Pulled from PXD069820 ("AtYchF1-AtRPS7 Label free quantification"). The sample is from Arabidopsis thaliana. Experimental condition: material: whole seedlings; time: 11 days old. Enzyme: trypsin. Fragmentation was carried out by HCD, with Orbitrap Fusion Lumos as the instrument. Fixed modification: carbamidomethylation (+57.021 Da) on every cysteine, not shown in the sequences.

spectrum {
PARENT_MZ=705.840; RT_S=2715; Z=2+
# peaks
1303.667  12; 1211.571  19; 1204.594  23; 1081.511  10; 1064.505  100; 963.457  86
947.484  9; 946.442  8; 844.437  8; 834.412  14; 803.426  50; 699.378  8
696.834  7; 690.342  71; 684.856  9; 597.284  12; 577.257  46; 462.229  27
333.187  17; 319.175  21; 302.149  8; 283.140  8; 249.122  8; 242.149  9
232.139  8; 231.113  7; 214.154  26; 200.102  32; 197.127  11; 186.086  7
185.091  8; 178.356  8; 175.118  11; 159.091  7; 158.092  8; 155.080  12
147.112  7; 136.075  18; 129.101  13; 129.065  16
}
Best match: AGAFTCLLDETGR 99%
PTMs: only the fixed ones; Formula: C59H95N17O21S; Calculated mass: 1409.6609 Da; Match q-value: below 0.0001; Precursor neutral mass: 1409.665 Da
Annotated peaks: b2 129.065, y1-NH3 158.092, y1 175.118, b3 200.102, int FT-H2O 231.113, y2 232.139, int FT 249.122, y3 333.187, y4 462.229, y5 577.257, y10-H2O 2+ 597.284, y6 690.342, precursor-H2O 2+ 696.834, y7 803.426, b8 834.412, y8-NH3 946.442, y8 963.457, y9 1064.505, y10 1211.571